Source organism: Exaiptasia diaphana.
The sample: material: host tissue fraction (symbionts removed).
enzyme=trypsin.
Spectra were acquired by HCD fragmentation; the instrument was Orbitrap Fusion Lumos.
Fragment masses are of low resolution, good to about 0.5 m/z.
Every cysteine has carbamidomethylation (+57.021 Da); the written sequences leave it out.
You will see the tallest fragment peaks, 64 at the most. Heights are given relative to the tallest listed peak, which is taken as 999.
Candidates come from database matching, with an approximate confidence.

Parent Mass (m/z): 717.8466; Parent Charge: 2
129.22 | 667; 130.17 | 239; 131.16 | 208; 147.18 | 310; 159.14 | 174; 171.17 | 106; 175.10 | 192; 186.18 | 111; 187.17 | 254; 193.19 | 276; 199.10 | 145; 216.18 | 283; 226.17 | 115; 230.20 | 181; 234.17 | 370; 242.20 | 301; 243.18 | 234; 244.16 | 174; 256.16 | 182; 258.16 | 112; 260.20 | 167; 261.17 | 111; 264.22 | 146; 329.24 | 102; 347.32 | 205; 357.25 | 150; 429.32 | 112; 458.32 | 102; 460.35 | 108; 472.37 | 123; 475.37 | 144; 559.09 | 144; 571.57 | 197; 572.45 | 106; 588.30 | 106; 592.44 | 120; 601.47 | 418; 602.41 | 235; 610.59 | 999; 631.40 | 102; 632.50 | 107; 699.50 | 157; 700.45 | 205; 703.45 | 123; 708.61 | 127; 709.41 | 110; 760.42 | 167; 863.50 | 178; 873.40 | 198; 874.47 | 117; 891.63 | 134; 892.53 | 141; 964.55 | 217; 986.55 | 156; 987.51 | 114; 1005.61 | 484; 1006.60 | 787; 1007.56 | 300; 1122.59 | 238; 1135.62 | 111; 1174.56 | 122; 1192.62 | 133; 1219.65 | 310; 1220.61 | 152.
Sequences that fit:
* TNPGTTCNEIISK [very high, 99%]
Elemental formula: C58H99N17O23S | Calculated mass: 1433.6820 Da | Mass error: -2.4 ppm | Explained intensity: 36% | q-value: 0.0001
Peak assignments: {"y1-H2O": 129.22, "y1": 147.18, "b2-NH3": 199.10, "b2": 216.18, "y2": 234.17, "y3-H2O": 329.24, "y3": 347.32, "y4": 460.35, "y11-H2O 2+": 601.47, "y11 2+": 610.59, "y6": 703.45, "y7": 863.50, "y8": 964.55, "y10": 1122.59, "y11": 1219.65, "y11 isotope": 1220.61}